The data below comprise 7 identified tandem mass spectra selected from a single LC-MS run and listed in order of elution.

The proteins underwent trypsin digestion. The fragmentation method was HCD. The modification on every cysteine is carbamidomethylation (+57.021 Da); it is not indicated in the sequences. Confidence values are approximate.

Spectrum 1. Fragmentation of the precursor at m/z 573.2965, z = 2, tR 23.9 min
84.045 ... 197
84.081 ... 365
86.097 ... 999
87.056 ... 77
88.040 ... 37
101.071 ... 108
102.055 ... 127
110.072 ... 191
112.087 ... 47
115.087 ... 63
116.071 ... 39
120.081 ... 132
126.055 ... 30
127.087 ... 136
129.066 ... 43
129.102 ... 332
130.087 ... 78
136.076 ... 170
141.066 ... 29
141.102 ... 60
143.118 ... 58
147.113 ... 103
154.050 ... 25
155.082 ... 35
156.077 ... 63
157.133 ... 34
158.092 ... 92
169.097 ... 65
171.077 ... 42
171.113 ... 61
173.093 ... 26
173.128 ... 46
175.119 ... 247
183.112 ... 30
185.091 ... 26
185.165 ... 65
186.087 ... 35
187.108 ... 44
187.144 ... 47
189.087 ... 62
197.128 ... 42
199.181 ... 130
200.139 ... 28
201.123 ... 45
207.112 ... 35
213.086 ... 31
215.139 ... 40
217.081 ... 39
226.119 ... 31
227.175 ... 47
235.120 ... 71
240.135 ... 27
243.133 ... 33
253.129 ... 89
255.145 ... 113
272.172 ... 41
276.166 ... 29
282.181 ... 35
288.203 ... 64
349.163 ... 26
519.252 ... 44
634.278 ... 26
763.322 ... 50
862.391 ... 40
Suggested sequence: LGLVEDSEGAR
Estimated confidence: 99%
Next best: none found
Matched intensity: 36%
Assignments: [(86.097, "L/I immonium"), (175.119, "y_1"), (84.045, "E-H2O immonium"), (102.055, "E immonium"), (158.092, "y_1-NH3"), (171.113, "b_2"), (143.118, "a_2"), (763.322, "y_7"), (112.087, "R-NH3 immonium"), (519.252, "y_5"), (862.391, "y_8"), (88.040, "D immonium"), (634.278, "y_6")]

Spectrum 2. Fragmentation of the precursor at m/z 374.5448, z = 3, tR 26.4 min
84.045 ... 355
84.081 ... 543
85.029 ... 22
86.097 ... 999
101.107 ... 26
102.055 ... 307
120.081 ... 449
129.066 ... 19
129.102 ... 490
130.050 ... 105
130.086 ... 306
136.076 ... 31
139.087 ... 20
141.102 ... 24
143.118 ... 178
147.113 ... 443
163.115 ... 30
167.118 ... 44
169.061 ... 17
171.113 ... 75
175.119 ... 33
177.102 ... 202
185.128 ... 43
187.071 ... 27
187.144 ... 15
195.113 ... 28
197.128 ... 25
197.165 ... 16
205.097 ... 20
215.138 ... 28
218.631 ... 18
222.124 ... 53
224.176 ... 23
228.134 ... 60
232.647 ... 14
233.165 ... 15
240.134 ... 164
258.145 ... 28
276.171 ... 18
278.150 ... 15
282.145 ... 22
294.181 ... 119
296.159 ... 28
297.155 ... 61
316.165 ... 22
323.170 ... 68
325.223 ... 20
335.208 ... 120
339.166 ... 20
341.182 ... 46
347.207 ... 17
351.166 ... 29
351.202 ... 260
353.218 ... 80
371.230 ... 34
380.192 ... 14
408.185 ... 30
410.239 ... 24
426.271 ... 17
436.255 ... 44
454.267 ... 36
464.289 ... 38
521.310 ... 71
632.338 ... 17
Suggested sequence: EKLTEGLGFK
Estimated confidence: 99%
Next best: none found
Matched intensity: 83%
Assignments: [(86.097, "L/I immonium"), (84.081, "K-NH3 immonium"), (129.102, "y_1-H2O"), (120.081, "F immonium"), (147.113, "y_1"), (84.045, "E-H2O immonium"), (102.055, "a_1"), (130.086, "y_1-NH3"), (351.202, "y_3"), (177.102, "internal GF-CO"), (143.118, "internal GL-CO"), (240.134, "b_2-H2O"), (294.181, "y_2"), (353.218, "b_3-H2O"), (171.113, "internal GL"), (521.310, "y_5"), (228.134, "internal GLG"), (464.289, "y_4"), (454.267, "b_4-H2O"), (371.230, "b_3"), (258.145, "b_2"), (215.138, "internal LT"), (187.071, "internal EG"), (101.107, "K immonium"), (197.128, "internal LT-H2O"), (205.097, "internal GF"), (276.171, "y_2-H2O"), (169.061, "internal EG-H2O"), (632.338, "y_6-H2O"), (187.144, "internal LT-CO"), (232.647, "y_4²⁺")]

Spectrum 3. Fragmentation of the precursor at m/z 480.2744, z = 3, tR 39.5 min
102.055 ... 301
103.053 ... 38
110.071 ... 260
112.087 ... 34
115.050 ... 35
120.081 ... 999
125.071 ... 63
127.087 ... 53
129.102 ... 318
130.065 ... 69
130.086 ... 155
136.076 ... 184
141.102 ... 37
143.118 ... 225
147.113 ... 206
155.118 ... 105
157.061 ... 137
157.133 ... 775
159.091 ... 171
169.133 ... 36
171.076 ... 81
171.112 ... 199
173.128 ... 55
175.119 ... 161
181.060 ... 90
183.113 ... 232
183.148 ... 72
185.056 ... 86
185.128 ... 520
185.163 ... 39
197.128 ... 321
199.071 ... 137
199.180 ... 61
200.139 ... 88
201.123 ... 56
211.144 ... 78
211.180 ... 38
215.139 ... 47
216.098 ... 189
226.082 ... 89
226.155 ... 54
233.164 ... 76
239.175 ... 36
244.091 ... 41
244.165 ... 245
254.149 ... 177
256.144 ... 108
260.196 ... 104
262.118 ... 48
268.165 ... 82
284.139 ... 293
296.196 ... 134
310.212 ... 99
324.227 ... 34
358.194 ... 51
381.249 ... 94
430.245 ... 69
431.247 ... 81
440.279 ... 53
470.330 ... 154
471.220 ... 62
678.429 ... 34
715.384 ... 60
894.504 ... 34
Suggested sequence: IGLFNSEAHPILK
Estimated confidence: 99%
Next best: none found
Matched intensity: 33%
Assignments: [(120.081, "F immonium"), (129.102, "y_1-H2O"), (102.055, "E immonium"), (110.071, "H immonium"), (143.118, "a_2"), (147.113, "y_1"), (171.112, "b_2"), (130.086, "y_1-NH3"), (470.330, "y_4"), (260.196, "y_2"), (324.227, "internal PIL"), (678.429, "y_6"), (894.504, "y_8")]

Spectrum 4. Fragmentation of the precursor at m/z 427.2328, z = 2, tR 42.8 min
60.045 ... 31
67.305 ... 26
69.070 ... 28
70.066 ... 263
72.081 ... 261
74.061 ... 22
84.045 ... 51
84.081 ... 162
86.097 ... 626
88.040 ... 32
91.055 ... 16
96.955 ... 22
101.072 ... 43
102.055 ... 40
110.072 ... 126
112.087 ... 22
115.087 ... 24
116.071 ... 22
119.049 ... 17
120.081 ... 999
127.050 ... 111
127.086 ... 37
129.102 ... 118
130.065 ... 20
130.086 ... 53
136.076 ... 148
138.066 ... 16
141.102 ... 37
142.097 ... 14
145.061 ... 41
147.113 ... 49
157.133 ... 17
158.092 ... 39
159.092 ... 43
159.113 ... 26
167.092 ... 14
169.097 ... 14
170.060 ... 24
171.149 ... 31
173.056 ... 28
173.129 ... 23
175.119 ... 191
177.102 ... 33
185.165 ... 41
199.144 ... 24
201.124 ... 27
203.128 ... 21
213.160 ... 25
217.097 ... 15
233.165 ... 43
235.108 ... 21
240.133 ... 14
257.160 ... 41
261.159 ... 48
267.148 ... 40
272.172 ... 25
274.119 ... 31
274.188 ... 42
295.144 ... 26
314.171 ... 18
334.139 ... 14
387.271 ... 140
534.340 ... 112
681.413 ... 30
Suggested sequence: GDFFLVR
Estimated confidence: 95%
Next best: none found
Matched intensity: 59%
Assignments: [(120.081, "F immonium"), (86.097, "L/I immonium"), (72.081, "V immonium"), (175.119, "y_1"), (387.271, "y_3"), (534.340, "y_4"), (261.159, "internal FL"), (233.165, "internal FL-CO"), (274.188, "y_2"), (185.165, "internal LV-CO"), (145.061, "a_2"), (257.160, "y_2-NH3"), (267.148, "internal FF-CO"), (158.092, "y_1-NH3"), (88.040, "D immonium"), (681.413, "y_5"), (173.056, "b_2"), (295.144, "internal FF"), (213.160, "internal LV"), (112.087, "R-NH3 immonium")]

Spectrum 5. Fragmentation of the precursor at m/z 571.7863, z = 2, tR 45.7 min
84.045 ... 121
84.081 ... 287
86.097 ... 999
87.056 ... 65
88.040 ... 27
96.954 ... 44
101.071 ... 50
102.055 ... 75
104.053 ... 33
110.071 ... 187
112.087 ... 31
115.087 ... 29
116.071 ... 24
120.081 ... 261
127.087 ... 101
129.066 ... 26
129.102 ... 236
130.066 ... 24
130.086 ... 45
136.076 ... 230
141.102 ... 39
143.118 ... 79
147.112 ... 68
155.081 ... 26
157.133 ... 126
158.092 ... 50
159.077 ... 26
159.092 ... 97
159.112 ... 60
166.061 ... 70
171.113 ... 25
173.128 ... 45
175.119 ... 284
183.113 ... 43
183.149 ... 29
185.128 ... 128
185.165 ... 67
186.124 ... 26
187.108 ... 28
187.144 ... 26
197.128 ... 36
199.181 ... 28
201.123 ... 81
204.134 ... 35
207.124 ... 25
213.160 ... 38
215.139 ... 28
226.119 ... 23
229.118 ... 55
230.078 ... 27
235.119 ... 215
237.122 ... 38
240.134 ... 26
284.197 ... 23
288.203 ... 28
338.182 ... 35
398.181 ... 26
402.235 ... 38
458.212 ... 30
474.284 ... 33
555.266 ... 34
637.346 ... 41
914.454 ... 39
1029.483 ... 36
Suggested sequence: IDNYYWLR
Estimated confidence: 99%
Next best: none found
Matched intensity: 40%
Assignments: [(86.097, "L/I immonium"), (175.119, "y_1"), (136.076, "Y immonium"), (159.092, "W immonium"), (201.123, "a_2"), (87.056, "N immonium"), (229.118, "b_2"), (158.092, "y_1-NH3"), (637.346, "y_4"), (914.454, "y_6"), (1029.483, "y_7"), (474.284, "y_3"), (112.087, "R-NH3 immonium"), (288.203, "y_2"), (88.040, "D immonium")]

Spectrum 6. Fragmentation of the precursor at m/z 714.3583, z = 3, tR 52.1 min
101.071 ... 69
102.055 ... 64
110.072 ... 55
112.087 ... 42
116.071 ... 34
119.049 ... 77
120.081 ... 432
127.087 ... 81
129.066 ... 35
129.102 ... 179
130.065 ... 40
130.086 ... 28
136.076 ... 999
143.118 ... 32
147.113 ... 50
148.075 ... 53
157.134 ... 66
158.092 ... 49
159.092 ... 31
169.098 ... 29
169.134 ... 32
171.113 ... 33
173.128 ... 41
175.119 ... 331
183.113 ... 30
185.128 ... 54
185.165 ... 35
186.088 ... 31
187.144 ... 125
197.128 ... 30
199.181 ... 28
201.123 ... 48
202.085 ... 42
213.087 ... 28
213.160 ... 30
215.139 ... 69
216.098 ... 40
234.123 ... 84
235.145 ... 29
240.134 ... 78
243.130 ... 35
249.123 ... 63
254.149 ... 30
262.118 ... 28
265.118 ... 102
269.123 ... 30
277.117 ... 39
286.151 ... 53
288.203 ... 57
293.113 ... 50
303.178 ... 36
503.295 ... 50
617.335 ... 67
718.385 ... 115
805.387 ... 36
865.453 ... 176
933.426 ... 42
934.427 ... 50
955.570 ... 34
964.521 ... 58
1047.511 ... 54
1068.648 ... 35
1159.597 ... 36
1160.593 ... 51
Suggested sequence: IANDTNAGLGSYVFTNSIQR
Estimated confidence: 90%
Next best: none found
Matched intensity: 59%
Assignments: [(136.076, "Y immonium"), (120.081, "F immonium"), (175.119, "y_1"), (865.453, "y_7"), (718.385, "y_6"), (101.071, "Q immonium"), (617.335, "y_5"), (157.134, "a_2"), (249.123, "internal FT"), (964.521, "y_8"), (185.128, "b_2"), (286.151, "y_2-NH3"), (503.295, "y_4"), (158.092, "y_1-NH3"), (201.123, "internal SI"), (112.087, "R-NH3 immonium"), (173.128, "internal SI-CO"), (216.098, "internal TN"), (303.178, "y_2"), (129.066, "internal AG"), (171.113, "internal GL"), (143.118, "internal GL-CO"), (186.088, "internal AN"), (183.113, "internal SI-H2O")]

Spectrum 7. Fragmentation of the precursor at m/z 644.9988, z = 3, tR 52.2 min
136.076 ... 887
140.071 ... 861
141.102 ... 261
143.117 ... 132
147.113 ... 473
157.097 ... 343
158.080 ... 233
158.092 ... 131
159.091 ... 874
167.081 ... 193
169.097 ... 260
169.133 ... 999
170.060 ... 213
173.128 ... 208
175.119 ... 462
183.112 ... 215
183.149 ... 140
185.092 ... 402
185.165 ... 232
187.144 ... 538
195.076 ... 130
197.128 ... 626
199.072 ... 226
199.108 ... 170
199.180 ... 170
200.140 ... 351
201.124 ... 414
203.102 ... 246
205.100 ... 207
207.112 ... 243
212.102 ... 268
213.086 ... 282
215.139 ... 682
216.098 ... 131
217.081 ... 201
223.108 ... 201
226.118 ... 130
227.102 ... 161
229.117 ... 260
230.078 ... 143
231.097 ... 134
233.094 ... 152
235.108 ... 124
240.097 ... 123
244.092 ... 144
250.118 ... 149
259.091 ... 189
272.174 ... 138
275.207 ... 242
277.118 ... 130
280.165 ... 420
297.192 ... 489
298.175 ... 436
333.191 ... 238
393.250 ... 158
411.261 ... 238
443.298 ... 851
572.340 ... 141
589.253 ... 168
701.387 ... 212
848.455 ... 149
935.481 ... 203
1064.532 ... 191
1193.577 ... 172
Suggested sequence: ETPVTLVEESFEEPAKK
Estimated confidence: 99%
Next best: none found
Matched intensity: 17%
Assignments: [(443.298, "y_4"), (147.113, "y_1"), (213.086, "b_2-H2O"), (203.102, "a_2"), (275.207, "y_2"), (701.387, "y_6"), (935.481, "y_8"), (1064.532, "y_9"), (1193.577, "y_10"), (848.455, "y_7"), (572.340, "y_5"), (231.097, "b_2")]